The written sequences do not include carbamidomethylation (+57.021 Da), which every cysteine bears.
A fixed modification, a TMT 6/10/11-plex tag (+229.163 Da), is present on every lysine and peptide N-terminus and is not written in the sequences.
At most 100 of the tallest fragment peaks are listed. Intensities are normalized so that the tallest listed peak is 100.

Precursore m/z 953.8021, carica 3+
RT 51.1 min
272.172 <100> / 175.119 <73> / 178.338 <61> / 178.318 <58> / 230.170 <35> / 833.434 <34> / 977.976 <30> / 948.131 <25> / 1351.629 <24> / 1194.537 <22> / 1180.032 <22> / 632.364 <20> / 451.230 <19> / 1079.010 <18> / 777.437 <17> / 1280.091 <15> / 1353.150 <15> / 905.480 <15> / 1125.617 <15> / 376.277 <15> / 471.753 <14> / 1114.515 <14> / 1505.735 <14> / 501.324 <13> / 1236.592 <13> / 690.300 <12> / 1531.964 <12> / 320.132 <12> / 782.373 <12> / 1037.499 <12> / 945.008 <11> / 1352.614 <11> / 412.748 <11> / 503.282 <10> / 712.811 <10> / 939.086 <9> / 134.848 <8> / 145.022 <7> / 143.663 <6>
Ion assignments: 175.119: y1+, 230.170: intact tag, 471.753: y8++, 501.324: b3+, 632.364: b4+, 833.434: y15++, 948.131: p-NH3+++, 977.976: y17++, 1079.010: y19++, 1114.515: y20++, 1180.032: y21++, 1194.537: b9+, 1236.592: y22++, 1280.091: y23++
Ranking:
* ASIMASDCEPALNQAEGRNPTLER 90%
Modified residues: only the fixed ones
Formula: C114[13C]4H196N35[15N]O42S2
Calculated mass: 2858.3854 Da
Mass error: -0.3 ppm
Intensity explained: 41%
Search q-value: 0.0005
Protein match: Neurochondrin (NCDN, Q9UBB6)
Residues: 15-38
Organism: Homo sapiens
Precursor neutral mass: 2858.384 Da

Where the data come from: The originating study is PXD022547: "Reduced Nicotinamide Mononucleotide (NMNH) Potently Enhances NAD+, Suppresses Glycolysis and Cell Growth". The specimen is from Homo sapiens. Recorded for this sample: material: cultured cells. Proteolytic enzyme: trypsin. Spectra were recorded on Orbitrap Fusion Lumos using HCD fragmentation.